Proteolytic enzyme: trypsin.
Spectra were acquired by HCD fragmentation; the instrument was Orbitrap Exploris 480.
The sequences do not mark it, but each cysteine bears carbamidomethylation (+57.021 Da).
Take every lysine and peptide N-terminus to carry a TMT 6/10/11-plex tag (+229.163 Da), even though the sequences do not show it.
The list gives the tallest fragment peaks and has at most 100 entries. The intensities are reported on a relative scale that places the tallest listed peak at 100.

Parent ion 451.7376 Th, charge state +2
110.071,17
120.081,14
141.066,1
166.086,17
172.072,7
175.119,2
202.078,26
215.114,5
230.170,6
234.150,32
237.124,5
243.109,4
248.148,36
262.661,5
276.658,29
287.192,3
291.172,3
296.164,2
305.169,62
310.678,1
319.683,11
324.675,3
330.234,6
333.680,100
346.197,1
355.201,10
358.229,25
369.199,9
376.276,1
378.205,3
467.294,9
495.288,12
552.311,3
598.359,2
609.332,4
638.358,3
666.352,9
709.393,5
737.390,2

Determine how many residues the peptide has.
Its length is 8 residues.

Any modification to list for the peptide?
Negative.

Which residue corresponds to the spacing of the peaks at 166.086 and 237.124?
The gap comes to 71.038. The residue that fits is alanine (A), residue mass 71.037.

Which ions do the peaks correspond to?
- y1 +F, 166.086
- y2 +A, 237.124
- b1 +G, 287.192
- b2 +A, 358.229
- b3 +H, 495.288
- b4 +G, 552.311
- b4²⁺, 276.658
- b5 +G, 609.332
- b5²⁺, 305.169
- b6 +G, 666.352
- b6²⁺, 333.680
- b7 +A, 737.390
- b7²⁺, 369.199
- b5-H2O²⁺, 296.164
- b6-H2O²⁺, 324.675
- a2, 330.234
- a3, 467.294
- a6, 638.358
- a7, 709.393
- internal GGG, 172.072
- internal GGGA, 243.109
- H immonium, 110.071
- F immonium, 120.081
- intact tag, 230.170

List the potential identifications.
GAHGGGAF
Reliability: almost certain, 99%

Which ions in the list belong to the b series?
b1, b2, b3, b4, b5, b6 and b7.

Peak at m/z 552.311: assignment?
Assignment for m/z 552.311: b4, i.e. the first 4 residues (GAHG), charge 1+.